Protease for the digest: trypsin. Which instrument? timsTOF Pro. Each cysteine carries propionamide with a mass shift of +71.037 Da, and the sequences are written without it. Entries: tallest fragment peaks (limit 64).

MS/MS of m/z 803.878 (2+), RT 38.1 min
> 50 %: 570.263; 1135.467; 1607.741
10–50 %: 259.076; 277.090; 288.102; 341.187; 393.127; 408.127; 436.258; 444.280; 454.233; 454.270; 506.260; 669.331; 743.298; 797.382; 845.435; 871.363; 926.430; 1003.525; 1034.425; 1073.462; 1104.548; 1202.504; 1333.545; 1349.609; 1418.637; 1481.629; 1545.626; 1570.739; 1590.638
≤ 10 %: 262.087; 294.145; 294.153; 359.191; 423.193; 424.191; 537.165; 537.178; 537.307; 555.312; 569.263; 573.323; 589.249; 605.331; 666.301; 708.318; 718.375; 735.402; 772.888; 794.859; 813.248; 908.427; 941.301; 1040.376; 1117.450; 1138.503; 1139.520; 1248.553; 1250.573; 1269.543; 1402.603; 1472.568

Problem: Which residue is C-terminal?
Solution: Lysine [K].

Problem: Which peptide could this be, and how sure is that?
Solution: LGSTITYQCDSGYK
Confidence: firm, 99%

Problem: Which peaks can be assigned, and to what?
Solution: y4 (454.233); y5 (569.263); y6 (743.298); y7 (871.363); y8 (1034.425); y9 (1135.467); y10 (1248.553); y11 (1349.609); b4 (359.191); b6 (573.323); y9-H2O (1117.450); y11-H2O++ (666.301); y12-H2O (1418.637); b4-H2O (341.187); b5-H2O (454.270); b6-H2O (555.312); b7-H2O (718.375); prec-H2O++ (794.859); int ITYQ (506.260)

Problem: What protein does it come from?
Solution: CUB and sushi domain-containing protein 1 (CSMD1, Q96PZ7), residues 1582 to 1595.

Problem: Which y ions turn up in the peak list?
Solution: y4, y5, y6, y7, y8, y9, y10 and y11.

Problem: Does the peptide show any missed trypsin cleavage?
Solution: Missed sites: 0.